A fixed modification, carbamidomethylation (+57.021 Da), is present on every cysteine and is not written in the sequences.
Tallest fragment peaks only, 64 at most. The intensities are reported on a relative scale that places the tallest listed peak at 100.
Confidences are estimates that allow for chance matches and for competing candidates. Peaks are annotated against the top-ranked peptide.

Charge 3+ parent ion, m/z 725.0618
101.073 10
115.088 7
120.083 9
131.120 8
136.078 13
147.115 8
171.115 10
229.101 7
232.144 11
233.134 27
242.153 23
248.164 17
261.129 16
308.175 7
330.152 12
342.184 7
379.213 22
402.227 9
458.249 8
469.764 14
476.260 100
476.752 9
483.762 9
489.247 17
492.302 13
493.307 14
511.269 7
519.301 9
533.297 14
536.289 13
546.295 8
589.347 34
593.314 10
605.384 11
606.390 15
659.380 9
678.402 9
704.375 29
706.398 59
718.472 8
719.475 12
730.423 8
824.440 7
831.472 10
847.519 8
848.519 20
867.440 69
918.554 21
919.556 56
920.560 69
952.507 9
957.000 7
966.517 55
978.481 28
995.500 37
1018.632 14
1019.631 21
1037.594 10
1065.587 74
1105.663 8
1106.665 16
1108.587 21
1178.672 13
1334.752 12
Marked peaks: 147.115 is y1, 248.164 is y2, 476.260 is y4, 589.347 is y5, 704.375 is y6, 867.440 is y7, 995.500 is y8, 1108.587 is y9, 171.115 is b2, 536.289 is b5, 593.314 is b6, 706.398 is b7, 402.227 is b8(2+), 966.517 is b9, 483.762 is b9(2+), 1065.587 is b10, 533.297 is b10(2+), 1178.672 is b11, 458.249 is y4-18, 978.481 is y8-17, 489.247 is y8-18(2+), 678.402 is a7, 1037.594 is a10, 242.153 is internal-IQ, 308.175 is internal-IHG, 330.152 is internal-PMT, 101.073 is imm(Q), 136.078 is imm(Y)
Putative peptide: GLDIHGLPYVIQYDLPMTK
Reliability: 99%
PTMs: none | Error: +15.9 ppm | Matched intensity: 58% | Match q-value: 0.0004 | Observed mass: 2172.164 Da | Order not shown by the fragments: G1-L2, D3-H5, P16-M17
Likely also present: M(+15.99)LADIAVHDAAAFTALAEQAK/3 at m/z 725.04, with 261.129 is b2, 546.295 is y5, 659.380 is y6, 730.423 is y7, 831.472 is y8

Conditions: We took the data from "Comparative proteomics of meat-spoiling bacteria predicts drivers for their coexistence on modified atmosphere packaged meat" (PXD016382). Sample conditions: material: bacterial cells; medium: meat simulation medium; time: exponential growth phase. enzyme=trypsin. Fragment spectra were generated by HCD and measured on Q Exactive HF-X.